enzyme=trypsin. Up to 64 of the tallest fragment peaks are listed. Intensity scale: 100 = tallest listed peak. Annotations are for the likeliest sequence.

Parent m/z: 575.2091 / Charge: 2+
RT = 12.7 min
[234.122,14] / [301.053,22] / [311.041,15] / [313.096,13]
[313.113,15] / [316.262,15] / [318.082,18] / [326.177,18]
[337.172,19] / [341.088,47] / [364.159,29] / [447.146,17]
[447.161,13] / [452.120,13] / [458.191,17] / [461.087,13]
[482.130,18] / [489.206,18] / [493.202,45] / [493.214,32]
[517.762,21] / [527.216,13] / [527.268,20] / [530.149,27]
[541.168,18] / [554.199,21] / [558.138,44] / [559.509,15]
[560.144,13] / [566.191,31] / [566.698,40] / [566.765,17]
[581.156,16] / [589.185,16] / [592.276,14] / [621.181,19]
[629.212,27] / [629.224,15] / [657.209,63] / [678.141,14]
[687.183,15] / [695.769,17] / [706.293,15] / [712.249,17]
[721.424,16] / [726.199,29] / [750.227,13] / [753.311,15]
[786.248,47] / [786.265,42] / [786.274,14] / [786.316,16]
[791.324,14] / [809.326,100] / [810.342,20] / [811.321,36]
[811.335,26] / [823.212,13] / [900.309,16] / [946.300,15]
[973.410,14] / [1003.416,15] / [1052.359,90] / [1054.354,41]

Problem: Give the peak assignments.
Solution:
  313.096 a2+
  341.088 b2+
  364.159 y3+
  461.087 int(Y(ph)GC(cam))
  493.202 y4+
  558.138 b4+
  566.698 precursor-NH3++
  592.276 y5+
  629.212 a5+
  657.209 b5+
  786.248 b6+
  791.324 y7-H2O+
  809.326 y7+
  946.300 b7+
  1052.359 y8+

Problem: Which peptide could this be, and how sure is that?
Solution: PY(ph)GC(cam)VEC(cam)GK (high); alternatively PY(ph)GC(cam)IDC(cam)GK (very low)

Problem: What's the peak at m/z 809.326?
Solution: The m/z 809.326 peak is y7+, meaning the last 7 residues (GCVECGK), charge 1+.

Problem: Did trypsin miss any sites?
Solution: None present.

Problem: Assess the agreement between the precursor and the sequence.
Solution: Theory gives m/z 575.2089; the error is then +0.4 ppm.

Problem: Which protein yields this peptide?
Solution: Zinc finger protein 24 (ZNF24, P17028), residues 278 to 286.